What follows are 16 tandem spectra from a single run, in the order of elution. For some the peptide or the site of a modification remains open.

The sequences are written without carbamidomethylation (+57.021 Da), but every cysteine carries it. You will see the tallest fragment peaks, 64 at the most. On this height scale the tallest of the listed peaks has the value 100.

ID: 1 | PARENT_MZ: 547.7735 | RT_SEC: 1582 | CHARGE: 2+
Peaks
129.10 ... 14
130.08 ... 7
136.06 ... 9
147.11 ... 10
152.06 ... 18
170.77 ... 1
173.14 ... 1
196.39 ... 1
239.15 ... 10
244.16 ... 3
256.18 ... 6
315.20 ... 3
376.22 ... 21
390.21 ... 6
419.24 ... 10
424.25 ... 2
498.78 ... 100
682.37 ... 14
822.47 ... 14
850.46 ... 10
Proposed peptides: {"VRYPPS[Phospho]PAK": "confident"}
Precursor mass error: +0.3 ppm; Order not shown by the fragments: V1-R2, P4-S6, P7-A8
Matched peaks: y1 (147.11), y3 (315.20), b2 (256.18), b3 (419.24), y1-H2O (129.10), y1-NH3 (130.08), b2-NH3 (239.15), b6-H3PO4 (682.37), b7-H3PO4^2 (390.21), b8-H3PO4 (850.46), parent-H3PO4^2 (498.78)

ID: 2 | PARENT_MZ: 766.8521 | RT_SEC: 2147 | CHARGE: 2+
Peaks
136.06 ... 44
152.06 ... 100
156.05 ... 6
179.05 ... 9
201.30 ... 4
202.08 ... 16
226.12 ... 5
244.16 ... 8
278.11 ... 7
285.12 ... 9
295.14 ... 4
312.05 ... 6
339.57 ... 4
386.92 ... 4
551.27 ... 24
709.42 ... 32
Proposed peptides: {"SNTEPQS[Phospho]PPIASPK": "fairly confident"}
Precursor mass error: -1.5 ppm; Order not shown by the fragments: S1-N2, T3-E4, P5-S7, P8-S12, P13-K14
Matched peaks: y2 (244.16), y7 (709.42), y10^2 (551.27), b2 (202.08), b3-H2O (285.12)

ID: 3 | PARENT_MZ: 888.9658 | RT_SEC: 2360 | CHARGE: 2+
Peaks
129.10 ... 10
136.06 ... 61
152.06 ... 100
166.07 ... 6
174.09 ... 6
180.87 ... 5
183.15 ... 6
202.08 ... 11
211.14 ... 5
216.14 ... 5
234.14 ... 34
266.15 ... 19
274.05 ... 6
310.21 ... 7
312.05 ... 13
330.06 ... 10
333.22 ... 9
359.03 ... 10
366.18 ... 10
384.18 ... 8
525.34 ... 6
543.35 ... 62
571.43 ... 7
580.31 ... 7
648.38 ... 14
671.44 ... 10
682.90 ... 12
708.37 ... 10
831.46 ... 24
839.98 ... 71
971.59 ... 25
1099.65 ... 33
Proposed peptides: {"NSLS[Phospho]PVQATQKPLVSK": "confident"}
Precursor mass error: -0.7 ppm; Order not shown by the fragments: N1-S2, L3-S4, P5-V6, A8-Q10, P12-L13, S15-K16
Matched peaks: y2 (234.14), y3 (333.22), y5 (543.35), y6 (671.44), y9 (971.59), y10 (1099.65), y12^2 (648.38), b2 (202.08), y1-H2O (129.10), y2-H2O (216.14), y5-H2O (525.34), y13-H3PO4^2 (682.90), b4-H3PO4 (384.18), b6-H3PO4 (580.31), b7-H3PO4 (708.37), a2 (174.09), parent-H3PO4^2 (839.98), int PL-CO (183.15), int PL (211.14), int PLV (310.21)

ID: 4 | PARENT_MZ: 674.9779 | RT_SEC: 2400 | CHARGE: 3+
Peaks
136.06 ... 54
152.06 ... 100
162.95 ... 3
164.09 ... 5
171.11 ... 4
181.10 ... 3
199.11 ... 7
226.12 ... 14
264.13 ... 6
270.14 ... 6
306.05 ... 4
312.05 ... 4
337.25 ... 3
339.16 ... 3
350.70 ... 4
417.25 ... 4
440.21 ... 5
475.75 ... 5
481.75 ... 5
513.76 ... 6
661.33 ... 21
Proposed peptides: {"TPASTPVSGTPQAS[Phospho]PM[Oxidation]IER": "fairly confident"}
Precursor mass error: -0.5 ppm; Order not shown by the fragments: T1-P2, S4-S14, P15-M16, I17-R19
Matched peaks: y3 (417.25), y5 (661.33), b2 (199.11), b3 (270.14), y9-H3PO4^2 (513.76), b2-H2O (181.10), b4-H2O (339.16), b5-H2O (440.21), a2 (171.11)

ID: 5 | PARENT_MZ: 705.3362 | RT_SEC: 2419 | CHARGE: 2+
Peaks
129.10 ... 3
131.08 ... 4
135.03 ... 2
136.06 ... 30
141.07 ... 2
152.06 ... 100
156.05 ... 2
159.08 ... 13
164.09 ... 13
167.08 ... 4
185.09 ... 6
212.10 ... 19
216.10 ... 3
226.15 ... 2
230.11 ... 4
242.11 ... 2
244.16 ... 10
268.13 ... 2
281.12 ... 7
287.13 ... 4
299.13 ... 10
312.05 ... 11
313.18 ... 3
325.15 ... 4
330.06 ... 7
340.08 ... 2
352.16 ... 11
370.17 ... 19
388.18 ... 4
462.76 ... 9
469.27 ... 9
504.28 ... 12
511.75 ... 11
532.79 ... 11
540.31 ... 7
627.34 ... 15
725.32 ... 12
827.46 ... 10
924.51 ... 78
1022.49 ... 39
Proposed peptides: {"ASAGTPSLSAGVS[Phospho]PK": "confident"}
Precursor mass error: -1.5 ppm; Order not shown by the fragments: A1-S2, P6-L8, S9-S13, P14-K15
Matched peaks: y2 (244.16), y7 (725.32), y10 (1022.49), y10^2 (511.75), b2 (159.08), b3 (230.11), b4 (287.13), b5 (388.18), y1-H2O (129.10), y2-H2O (226.15), y3-H3PO4 (313.18), y5-H3PO4 (469.27), y6-H3PO4 (540.31), y7-H3PO4 (627.34), y9-H3PO4 (827.46), y10-H3PO4 (924.51), y10-H3PO4^2 (462.76), b2-H2O (141.07), b3-H2O (212.10), b5-H2O (370.17), a2 (131.08), int PS-H2O (167.08), int PS (185.09), int SAG (216.10)

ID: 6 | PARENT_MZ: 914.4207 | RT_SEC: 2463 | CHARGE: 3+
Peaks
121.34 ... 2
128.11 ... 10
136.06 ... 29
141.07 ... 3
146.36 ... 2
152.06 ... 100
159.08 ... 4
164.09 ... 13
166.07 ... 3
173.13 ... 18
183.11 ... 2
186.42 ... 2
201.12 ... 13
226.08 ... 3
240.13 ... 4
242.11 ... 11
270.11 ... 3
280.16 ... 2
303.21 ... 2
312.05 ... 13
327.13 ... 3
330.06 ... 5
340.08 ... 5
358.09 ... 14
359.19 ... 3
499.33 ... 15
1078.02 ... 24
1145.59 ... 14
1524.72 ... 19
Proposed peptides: {"VTGTEGSSSTLVDYTSTSSTGGS[Phospho]PVRK": "doubtful", "VTGTEGSSSTLVDYTSTSS[Phospho]TGGSPVRK": "doubtful"}
Matched peaks, taking the likeliest candidate: y2 (303.21), y4 (499.33), b2 (201.12), b4 (359.19), y12-H3PO4 (1145.59), y15-H3PO4 (1524.72), b2-H2O (183.11), b3-H2O (240.13), a2 (173.13)

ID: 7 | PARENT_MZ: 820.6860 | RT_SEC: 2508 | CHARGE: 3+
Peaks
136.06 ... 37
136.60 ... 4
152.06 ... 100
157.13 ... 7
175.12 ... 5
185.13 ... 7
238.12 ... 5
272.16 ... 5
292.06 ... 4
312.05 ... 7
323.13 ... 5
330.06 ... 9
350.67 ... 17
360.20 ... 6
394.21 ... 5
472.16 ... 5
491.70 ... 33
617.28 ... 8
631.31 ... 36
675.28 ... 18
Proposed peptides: {"ALSSAVQASPTS[Phospho]PGGSPSS[Phospho]PSSGQR": "tentative", "ALSSAVQASPTSPGGS[Phospho]PSS[Phospho]PSSGQR": "doubtful"}
Matched peaks, taking the likeliest candidate: y1 (175.12), y3 (360.20), y6 (631.31), y9^2 (491.70), b2 (185.13), b3 (272.16), y7-H3PO4^2 (350.67), y14-H3PO4^2 (675.28), a2 (157.13)

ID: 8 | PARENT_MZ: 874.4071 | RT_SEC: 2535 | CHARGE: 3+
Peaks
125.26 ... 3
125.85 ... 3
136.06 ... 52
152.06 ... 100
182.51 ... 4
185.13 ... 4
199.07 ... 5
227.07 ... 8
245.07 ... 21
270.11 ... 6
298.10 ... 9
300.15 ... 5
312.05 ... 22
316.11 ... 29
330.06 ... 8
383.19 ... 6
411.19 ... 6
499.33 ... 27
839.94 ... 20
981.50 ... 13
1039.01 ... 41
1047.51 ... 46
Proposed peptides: {"EDALDDSVSSSSVHASPLASS[Phospho]PVRK": "doubtful", "EDALDDSVSSSSVHAS[Phospho]PLASSPVRK": "doubtful", "EDALDDSVSSSSVHASPLAS[Phospho]SPVRK": "doubtful"}
Matched peaks, taking the likeliest candidate: y4 (499.33), b2 (245.07), b3 (316.11), y17-H3PO4^2 (839.94), b2-H2O (227.07), b3-H2O (298.10), b4-H2O (411.19), int DAL (300.15)

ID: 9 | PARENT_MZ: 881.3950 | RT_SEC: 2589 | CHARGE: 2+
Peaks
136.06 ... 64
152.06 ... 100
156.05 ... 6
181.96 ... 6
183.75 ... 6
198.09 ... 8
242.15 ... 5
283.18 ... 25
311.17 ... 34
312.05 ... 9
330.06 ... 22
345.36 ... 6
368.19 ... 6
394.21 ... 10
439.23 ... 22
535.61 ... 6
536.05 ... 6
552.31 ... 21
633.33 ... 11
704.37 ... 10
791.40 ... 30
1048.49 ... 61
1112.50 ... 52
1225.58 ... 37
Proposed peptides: {"AGS[Phospho]LQLSSM[Oxidation]SAGNSSLR": "fairly confident"}
Precursor mass error: -0.6 ppm; Order not shown by the fragments: A1-Q5, S7-M9, G12-R17
Matched peaks: y6 (633.33), y7 (704.37), y8 (791.40), y11 (1112.50), y12 (1225.58), y11-CH4SO (1048.49), b3-H3PO4 (198.09), b4-H3PO4 (311.17), b5-H3PO4 (439.23), b6-H3PO4 (552.31), int LQ (242.15)

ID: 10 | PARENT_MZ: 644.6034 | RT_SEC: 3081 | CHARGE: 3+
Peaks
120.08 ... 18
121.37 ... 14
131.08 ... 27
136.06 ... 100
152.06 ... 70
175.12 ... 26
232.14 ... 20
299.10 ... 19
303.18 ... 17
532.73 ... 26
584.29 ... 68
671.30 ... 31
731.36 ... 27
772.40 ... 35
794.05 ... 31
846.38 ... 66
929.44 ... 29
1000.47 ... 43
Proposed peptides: {"SAS[Phospho]DNTLVAM[Oxidation]DFSGHAGR": "doubtful", "S[Phospho]ASDNTLVAM[Oxidation]DFSGHAGR": "doubtful", "SASDNT[Phospho]LVAM[Oxidation]DFSGHAGR": "doubtful"}
Matched peaks, taking the likeliest candidate: y1 (175.12), y2 (232.14), y3 (303.18), y6 (584.29), y7 (731.36), y8 (846.38), y10^2 (532.73), b7-H3PO4 (671.30), a2 (131.08), immonium F (120.08)

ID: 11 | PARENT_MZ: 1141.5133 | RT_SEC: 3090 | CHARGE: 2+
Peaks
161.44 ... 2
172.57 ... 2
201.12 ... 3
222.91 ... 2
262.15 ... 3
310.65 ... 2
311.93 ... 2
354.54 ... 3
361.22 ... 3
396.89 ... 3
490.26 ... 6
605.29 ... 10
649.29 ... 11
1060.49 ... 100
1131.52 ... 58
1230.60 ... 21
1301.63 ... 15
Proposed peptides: {"SISSS[Phospho]NPDLAVAPGSVDDEVSR": "doubtful", "SIS[Phospho]SSNPDLAVAPGSVDDEVSR": "doubtful", "SISS[Phospho]SNPDLAVAPGSVDDEVSR": "doubtful"}
Matched peaks, taking the likeliest candidate: y2 (262.15), y3 (361.22), y4 (490.26), y5 (605.29), y10 (1060.49), y11 (1131.52), y12 (1230.60), y13 (1301.63), b2 (201.12)

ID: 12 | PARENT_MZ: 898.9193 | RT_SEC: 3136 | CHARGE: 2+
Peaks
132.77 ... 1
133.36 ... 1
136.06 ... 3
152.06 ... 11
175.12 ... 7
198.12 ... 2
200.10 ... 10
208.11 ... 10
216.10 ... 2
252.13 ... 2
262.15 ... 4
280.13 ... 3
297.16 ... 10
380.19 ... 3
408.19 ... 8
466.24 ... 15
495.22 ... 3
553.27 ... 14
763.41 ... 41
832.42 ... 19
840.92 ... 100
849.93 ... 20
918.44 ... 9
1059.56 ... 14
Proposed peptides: {"QPAQSQNLS[Phospho]PLSGFSR": "confident"}
Precursor mass error: -0.8 ppm; Order not shown by the fragments: Q1-A3, Q4-S9, P10-L11, G13-F14
Matched peaks: y1 (175.12), y2 (262.15), y4 (466.24), y5 (553.27), y7 (763.41), b3 (297.16), y10-H3PO4 (1059.56), b2-H2O (208.11), b3-NH3 (280.13), b4-NH3 (408.19), b5-NH3 (495.22), a2 (198.12), parent-H3PO4^2 (849.93), int AQ (200.10), int QS (216.10)

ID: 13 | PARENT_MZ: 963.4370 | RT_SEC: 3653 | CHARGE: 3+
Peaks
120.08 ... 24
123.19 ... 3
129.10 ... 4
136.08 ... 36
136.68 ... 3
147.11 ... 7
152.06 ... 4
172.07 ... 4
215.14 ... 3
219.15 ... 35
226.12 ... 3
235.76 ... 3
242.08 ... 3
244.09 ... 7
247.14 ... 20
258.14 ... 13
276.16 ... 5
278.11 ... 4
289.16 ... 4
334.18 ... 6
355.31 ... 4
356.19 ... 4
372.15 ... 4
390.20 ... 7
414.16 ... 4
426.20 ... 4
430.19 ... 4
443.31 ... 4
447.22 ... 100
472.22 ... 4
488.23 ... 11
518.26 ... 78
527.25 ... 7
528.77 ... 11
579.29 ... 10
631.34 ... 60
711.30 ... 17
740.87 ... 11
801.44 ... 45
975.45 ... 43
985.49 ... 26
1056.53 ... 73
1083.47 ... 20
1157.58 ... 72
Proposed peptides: {"FVSSSSSGAYGGGYGGVLTAS[Phospho]DGLLAGNEK": "fairly confident"}
Precursor mass error: -0.7 ppm; Order not shown by the fragments: F1-V2, S4-A20, S21-D22, G23-L24
Matched peaks: y1 (147.11), y2 (276.16), y3 (390.20), y4 (447.22), y5 (518.26), y6 (631.34), y8 (801.44), y10 (1083.47), b2 (247.14), b3 (334.18), y1-H2O (129.10), y2-H2O (258.14), y4-NH3 (430.19), y10-H3PO4 (985.49), y11-H3PO4 (1056.53), y11-H3PO4^2 (528.77), y12-H3PO4 (1157.58), y12-H3PO4^2 (579.29), a2 (219.15), int GN (172.07), int LT (215.14), int NE (244.09), int YGG (278.11), int LAGN (356.19), int AGNE (372.15), immonium F (120.08), immonium Y (136.08)

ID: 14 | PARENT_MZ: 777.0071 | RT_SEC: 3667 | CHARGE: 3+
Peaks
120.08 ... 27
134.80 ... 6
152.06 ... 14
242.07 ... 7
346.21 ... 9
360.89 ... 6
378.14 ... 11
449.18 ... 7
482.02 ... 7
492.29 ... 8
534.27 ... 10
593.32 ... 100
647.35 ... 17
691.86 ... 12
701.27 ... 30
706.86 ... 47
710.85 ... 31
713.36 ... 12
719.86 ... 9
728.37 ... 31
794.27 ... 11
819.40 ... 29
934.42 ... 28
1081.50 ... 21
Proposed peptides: {"S[Phospho]PLAPSEGAGSDVFDGDLGMGAAK": "fairly confident"}
Precursor mass error: +0.6 ppm; Order not shown by the fragments: S1-L3, P5-V13, G16-D17, G19-M20, G21-K24
Matched peaks: y4 (346.21), y6 (534.27), y7 (647.35), y9 (819.40), y10 (934.42), y11 (1081.50), b3 (378.14), b4 (449.18), immonium F (120.08)

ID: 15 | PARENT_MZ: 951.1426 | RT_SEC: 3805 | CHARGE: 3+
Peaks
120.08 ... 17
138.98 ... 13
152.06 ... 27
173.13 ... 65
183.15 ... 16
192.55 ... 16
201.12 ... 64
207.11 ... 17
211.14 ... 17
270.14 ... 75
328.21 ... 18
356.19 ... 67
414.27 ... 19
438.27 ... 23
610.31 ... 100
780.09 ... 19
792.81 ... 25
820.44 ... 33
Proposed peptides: {"SLSFPILNPALSQPSQPSS[Phospho]PLPGSHGR": "doubtful", "SLSFPILNPALSQPSQPS[Phospho]SPLPGSHGR": "doubtful", "SLSFPILNPALSQPS[Phospho]QPSSPLPGSHGR": "doubtful"}
Matched peaks, taking the likeliest candidate: y6 (610.31), y8 (820.44), b2 (201.12), b3-H2O (270.14), a2 (173.13), int PI-CO (183.15), int PI (211.14), int PILN (438.27), immonium F (120.08)

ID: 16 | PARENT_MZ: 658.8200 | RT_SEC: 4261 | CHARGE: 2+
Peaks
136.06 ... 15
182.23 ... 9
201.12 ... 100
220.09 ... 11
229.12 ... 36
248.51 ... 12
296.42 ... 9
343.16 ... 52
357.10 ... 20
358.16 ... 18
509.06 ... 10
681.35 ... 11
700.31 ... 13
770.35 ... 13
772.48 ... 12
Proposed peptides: {"DINLDEILGNNS": "fairly confident"}
Precursor mass error: -0.1 ppm; Order not shown by the fragments: D1-I2, L4-E6, I7-N10, N11-S12
Matched peaks: y2 (220.09), b2 (229.12), b3 (343.16), b6 (700.31), a2 (201.12), int LDE (358.16)

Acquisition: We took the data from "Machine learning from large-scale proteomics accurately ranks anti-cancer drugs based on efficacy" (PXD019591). The sample derives from Homo sapiens. Recorded for this sample: material: cancer cell line. Proteolysis: trypsin. These spectra were measured on Q Exactive Plus.